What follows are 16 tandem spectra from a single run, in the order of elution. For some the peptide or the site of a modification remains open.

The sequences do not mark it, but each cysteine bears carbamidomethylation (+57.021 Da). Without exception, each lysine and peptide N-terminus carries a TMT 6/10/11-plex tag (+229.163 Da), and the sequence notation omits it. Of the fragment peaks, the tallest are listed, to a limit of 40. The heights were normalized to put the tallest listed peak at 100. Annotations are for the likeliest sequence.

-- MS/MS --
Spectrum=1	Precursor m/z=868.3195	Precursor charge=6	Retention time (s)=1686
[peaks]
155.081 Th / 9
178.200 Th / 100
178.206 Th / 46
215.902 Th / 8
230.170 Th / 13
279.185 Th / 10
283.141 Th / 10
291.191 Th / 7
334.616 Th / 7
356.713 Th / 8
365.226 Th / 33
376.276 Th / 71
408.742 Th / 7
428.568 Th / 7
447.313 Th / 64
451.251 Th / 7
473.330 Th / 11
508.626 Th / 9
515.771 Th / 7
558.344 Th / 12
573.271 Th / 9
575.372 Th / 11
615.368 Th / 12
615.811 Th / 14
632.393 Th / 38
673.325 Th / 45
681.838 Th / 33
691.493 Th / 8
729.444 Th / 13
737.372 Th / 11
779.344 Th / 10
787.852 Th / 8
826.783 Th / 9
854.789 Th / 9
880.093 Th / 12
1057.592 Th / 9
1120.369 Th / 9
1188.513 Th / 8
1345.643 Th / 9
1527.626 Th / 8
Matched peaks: nothing assigned
Candidate: unknown

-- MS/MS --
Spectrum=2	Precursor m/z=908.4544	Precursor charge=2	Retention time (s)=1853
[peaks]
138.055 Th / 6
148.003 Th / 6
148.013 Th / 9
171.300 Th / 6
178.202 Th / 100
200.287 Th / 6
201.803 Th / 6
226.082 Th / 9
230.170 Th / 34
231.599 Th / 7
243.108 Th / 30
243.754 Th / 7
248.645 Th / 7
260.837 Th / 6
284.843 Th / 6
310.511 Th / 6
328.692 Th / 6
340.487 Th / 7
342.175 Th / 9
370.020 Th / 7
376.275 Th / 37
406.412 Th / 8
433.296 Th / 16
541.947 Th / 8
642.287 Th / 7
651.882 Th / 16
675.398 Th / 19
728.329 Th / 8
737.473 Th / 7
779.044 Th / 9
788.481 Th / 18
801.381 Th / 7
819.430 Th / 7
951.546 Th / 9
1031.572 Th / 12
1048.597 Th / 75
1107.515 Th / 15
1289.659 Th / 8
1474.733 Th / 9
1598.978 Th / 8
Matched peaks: nothing assigned
Candidate: not identified

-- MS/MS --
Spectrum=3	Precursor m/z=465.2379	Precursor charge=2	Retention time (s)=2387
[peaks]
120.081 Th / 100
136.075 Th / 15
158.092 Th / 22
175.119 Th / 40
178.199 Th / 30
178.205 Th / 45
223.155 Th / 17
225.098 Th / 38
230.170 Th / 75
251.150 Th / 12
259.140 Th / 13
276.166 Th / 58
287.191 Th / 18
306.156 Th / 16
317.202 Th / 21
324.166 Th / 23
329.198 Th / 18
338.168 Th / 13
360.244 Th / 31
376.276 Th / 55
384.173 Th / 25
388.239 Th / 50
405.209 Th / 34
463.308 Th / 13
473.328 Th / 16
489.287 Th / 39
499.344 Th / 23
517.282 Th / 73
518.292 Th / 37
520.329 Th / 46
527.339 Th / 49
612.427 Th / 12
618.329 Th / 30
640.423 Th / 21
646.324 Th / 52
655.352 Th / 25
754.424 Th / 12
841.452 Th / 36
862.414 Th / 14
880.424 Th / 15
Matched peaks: nothing assigned
Candidate: not identified

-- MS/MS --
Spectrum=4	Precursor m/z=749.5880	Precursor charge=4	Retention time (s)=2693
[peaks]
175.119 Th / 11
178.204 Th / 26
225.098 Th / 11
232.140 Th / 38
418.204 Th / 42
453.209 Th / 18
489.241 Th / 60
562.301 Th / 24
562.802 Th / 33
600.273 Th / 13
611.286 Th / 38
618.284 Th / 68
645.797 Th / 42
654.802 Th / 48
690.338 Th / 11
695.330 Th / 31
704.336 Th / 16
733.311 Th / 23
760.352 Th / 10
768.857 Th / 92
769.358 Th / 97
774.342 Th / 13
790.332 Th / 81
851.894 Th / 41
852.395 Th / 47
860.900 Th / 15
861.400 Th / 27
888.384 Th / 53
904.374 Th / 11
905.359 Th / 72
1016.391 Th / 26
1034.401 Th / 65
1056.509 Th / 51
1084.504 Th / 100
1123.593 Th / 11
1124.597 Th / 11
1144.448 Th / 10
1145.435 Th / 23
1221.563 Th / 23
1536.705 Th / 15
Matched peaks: nothing assigned
Candidate: unidentified

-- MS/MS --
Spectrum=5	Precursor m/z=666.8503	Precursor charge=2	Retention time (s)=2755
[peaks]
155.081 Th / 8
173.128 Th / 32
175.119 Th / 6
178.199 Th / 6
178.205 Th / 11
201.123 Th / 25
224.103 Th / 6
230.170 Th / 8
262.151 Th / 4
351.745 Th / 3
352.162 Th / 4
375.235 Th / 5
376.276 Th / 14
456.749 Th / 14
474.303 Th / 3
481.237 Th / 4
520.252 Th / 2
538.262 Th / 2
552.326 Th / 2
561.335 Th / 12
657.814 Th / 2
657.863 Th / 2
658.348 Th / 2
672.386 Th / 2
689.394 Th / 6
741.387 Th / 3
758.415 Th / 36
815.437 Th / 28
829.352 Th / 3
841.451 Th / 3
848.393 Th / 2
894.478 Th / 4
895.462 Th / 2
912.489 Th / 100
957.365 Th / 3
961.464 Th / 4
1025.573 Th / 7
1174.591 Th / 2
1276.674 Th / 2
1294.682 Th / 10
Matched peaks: nothing assigned
Candidate: not identified

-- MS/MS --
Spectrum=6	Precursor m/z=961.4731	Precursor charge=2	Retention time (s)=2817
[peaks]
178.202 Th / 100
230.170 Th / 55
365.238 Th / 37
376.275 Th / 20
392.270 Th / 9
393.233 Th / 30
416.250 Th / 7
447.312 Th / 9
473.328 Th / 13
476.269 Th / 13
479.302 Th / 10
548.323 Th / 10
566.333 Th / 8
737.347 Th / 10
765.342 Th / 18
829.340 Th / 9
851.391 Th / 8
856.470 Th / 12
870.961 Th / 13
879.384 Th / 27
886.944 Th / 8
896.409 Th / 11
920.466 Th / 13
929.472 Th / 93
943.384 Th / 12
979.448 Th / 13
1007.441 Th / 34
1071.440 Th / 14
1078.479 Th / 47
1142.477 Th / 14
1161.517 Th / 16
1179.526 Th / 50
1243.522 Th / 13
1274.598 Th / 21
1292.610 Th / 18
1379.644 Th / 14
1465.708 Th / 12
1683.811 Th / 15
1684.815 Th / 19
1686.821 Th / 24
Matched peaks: nothing assigned
Candidate: no reliable match

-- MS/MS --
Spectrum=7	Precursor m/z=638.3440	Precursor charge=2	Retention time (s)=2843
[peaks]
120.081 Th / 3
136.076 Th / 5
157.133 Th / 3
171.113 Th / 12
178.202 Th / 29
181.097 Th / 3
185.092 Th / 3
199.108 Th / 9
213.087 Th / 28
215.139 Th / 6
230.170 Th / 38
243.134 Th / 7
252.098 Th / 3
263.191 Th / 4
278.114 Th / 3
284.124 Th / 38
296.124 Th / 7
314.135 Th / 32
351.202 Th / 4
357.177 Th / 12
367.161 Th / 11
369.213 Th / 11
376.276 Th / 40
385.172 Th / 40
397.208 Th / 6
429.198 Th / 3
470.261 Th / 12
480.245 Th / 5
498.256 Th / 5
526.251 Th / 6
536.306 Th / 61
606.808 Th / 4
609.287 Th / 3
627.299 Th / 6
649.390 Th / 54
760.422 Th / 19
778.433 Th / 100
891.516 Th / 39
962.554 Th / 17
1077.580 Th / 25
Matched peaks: nothing assigned
Candidate: unknown

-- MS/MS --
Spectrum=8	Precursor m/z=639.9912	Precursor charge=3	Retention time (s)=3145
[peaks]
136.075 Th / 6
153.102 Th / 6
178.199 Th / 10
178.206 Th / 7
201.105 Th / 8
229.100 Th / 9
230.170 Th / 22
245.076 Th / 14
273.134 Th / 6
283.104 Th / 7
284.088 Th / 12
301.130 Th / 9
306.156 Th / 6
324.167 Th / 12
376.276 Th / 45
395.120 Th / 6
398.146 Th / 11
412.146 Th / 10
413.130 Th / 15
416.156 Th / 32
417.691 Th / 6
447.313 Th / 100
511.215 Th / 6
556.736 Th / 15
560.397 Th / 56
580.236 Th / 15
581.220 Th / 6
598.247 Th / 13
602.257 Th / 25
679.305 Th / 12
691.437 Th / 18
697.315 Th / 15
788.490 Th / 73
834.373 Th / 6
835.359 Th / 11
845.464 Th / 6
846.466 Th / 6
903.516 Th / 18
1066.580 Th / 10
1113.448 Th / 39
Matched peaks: nothing assigned
Candidate: no peptide assigned

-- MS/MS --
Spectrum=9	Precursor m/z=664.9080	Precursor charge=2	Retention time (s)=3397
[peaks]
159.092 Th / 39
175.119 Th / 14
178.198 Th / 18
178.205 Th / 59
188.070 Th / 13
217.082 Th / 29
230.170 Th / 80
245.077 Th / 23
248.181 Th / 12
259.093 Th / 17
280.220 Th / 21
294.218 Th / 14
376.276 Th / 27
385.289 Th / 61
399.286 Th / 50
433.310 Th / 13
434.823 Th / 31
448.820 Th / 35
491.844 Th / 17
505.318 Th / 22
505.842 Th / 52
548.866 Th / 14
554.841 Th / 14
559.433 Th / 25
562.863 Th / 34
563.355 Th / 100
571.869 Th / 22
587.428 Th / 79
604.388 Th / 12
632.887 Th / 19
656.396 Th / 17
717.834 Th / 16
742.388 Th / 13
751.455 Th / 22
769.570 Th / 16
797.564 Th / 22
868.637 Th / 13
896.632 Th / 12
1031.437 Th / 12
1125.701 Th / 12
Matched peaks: nothing assigned
Candidate: none found

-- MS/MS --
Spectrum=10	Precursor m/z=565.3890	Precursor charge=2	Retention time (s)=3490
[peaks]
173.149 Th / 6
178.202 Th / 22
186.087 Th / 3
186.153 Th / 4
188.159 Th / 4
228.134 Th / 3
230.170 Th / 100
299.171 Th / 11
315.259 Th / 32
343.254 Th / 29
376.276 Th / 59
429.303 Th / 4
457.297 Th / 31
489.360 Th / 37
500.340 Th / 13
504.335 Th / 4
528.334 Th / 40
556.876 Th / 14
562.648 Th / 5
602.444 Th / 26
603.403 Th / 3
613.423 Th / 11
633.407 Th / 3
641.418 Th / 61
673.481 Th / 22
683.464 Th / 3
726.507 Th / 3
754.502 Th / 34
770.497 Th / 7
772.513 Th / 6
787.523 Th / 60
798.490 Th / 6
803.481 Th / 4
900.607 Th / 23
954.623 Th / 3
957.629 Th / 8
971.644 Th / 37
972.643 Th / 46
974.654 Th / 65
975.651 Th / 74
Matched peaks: nothing assigned
Candidate: not identified

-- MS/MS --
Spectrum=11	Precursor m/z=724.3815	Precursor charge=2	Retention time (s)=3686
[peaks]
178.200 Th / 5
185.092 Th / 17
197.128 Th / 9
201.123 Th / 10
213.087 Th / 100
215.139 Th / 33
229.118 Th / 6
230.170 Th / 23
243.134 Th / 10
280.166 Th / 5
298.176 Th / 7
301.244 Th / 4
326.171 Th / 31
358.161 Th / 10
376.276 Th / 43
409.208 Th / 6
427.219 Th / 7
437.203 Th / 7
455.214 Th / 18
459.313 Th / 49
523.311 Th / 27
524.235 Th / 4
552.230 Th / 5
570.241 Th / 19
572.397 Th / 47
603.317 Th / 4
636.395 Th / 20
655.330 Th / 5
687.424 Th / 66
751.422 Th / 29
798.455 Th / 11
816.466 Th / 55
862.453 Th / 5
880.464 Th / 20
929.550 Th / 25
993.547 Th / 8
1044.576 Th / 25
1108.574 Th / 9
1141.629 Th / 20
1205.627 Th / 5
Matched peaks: nothing assigned
Candidate: no peptide assigned

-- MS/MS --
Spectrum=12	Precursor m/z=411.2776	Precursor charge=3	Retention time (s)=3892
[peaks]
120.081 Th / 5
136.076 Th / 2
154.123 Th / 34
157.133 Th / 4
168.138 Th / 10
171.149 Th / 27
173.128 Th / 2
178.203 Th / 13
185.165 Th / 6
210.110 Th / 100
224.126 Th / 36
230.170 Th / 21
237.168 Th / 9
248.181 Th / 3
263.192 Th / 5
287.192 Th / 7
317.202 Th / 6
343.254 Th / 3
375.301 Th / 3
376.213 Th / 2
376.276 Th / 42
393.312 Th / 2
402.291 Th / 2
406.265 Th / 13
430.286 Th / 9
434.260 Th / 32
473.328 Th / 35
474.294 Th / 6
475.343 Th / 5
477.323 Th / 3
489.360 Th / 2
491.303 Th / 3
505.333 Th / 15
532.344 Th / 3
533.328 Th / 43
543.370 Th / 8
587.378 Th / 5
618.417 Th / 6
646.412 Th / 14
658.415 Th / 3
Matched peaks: y1+ +K at 376.276; y2+ +P at 473.328; y2++ at 237.168; b1+ +G at 287.192; b2+ +F at 434.260; b3+ +V at 533.328; b4+ +L at 646.412; a2+ at 406.265; a3+ at 505.333; a4+ at 618.417; immonium F at 120.081; cleaved tag at 230.170
Candidate: GFVLLPK
ID confidence: 80%

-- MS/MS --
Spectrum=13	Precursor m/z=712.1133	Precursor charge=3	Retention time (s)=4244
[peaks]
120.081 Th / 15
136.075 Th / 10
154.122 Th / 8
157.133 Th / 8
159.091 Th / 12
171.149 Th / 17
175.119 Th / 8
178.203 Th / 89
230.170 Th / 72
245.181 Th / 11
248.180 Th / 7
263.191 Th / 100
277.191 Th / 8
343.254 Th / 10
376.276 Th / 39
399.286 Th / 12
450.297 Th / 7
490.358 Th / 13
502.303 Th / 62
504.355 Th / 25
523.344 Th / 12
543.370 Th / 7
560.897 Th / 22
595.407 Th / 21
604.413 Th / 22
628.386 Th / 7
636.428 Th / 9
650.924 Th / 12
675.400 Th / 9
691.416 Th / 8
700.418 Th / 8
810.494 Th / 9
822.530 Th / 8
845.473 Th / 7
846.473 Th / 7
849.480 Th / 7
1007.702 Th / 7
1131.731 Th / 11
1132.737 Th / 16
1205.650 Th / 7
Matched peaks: y1+ +K at 376.276; y2+ +F at 523.344; y3+ +I at 636.428; y5+ +SV at 822.530; y8+ +PIV at 1131.731; b5++ at 502.303; b9++ at 700.418; b9-H2O++ at 691.416; immonium F at 120.081; cleaved tag at 230.170
Candidate: FGKPDPIVSVIFK
ID confidence: 90%

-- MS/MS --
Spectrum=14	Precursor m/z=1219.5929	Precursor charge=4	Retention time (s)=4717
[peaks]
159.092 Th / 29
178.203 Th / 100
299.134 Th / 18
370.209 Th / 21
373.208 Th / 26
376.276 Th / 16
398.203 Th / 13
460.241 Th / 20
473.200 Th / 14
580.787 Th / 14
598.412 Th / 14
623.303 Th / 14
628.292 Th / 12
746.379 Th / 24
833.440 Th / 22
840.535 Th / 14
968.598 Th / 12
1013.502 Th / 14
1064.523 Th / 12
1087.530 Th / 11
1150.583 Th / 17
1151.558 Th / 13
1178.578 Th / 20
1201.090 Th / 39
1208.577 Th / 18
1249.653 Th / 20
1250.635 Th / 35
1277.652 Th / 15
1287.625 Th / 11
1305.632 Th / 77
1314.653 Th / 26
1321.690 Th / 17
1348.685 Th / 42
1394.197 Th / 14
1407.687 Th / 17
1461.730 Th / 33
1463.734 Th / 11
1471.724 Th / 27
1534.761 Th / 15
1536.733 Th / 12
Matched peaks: nothing assigned
Candidate: none found

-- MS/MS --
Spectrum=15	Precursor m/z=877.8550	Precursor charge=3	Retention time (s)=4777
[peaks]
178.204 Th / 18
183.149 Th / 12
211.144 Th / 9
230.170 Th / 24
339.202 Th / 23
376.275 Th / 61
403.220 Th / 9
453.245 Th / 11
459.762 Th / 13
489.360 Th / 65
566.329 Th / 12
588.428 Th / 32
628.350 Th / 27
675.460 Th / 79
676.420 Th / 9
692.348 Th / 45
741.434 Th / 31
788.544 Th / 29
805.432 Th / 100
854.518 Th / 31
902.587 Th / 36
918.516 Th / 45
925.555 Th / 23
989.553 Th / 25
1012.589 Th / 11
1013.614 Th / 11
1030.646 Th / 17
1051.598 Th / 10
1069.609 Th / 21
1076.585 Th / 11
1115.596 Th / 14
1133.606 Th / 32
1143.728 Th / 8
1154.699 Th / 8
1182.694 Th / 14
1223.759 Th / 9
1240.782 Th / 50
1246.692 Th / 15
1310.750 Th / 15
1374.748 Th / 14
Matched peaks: nothing assigned
Candidate: unassigned

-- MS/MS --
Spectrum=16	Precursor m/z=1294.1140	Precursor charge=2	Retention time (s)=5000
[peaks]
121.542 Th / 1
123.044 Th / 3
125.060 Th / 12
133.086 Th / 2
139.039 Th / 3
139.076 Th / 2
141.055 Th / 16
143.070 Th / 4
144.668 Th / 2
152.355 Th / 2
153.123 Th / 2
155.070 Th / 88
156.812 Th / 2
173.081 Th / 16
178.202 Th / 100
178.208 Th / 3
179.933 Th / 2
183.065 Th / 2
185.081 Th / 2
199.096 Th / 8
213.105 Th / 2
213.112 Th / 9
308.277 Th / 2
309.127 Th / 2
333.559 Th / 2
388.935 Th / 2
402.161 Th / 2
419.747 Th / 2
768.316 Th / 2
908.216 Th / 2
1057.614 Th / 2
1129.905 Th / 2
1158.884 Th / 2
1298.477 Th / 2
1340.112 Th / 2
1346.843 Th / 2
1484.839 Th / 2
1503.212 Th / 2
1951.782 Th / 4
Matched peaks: nothing assigned
Candidate: unidentified

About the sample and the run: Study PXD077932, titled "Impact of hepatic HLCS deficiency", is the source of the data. organism=Mus musculus. Sample conditions: run type: fraction series; material: liver; genotype: Hlcs floxed; time: 24 h fasted; tmt mix: eGFP-injected control and iCre-injected Hlcs liver knockout; fraction: 24. Proteins were subjected to digestion with trypsin. Mass spectrometer Orbitrap Fusion Lumos, fragmentation HCD.